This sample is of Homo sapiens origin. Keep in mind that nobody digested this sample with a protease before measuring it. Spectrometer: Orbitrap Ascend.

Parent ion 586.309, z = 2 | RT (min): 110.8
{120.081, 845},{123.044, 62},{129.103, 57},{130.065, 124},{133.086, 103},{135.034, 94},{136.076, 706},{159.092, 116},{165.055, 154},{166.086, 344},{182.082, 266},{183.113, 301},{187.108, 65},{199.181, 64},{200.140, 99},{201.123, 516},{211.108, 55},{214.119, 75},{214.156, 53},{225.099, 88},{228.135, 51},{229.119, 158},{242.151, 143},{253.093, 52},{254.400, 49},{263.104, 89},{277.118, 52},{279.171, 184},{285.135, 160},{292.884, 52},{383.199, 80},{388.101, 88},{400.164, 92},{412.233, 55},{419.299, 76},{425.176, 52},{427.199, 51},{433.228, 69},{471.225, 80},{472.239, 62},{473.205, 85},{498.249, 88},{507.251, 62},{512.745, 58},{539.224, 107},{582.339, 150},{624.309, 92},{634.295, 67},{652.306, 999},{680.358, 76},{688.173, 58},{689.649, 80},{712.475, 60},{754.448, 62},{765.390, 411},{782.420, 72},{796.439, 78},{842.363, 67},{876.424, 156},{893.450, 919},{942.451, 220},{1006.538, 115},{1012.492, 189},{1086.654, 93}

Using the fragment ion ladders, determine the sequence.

In neutral form, the 2+ precursor at m/z 586.309 has a mass of 1170.603 Da.

The b-ion series, read from the N-terminus, with a start of 1.007 (one proton):
b2 225.099: +224.092 = a mass that would fit H + S
b4 425.176: +200.077 = a mass that would fit A + E, or C + P
b5 539.224: +114.048 = N
b6 652.306: +113.082 = L/I
b7 765.390: +113.084 = L/I
b8 893.450: +128.060 = Q
b9 1006.538: +113.088 = L/I
Subtracting water and the last b ion from MH+: 147.06 = F

Putting the steps together: <224.092><200.077>NLLQLF. This is not a full sequence. L stands for leucine or isoleucine, which have the same mass.

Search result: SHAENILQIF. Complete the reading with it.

- SH: calculated 224.091, observed 224.092
- AE: calculated 200.080, observed 200.077
Whole peptide: calculated 1170.603 Da, measured 1170.603.

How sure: very strong, 99%
Annotation: 120.081 imm(F); 166.086 y1+; 200.140 int NI-CO; 214.156 int LQ-CO; 225.099 b2+; 228.135 int NI; 242.151 int LQ; 279.171 y2+; 383.199 b7++; 425.176 b4+; 539.224 b5+; 624.309 a6+; 634.295 b6-H2O+; 652.306 b6+; 765.390 b7+; 876.424 b8-NH3+; 893.450 b8+; 1006.538 b9+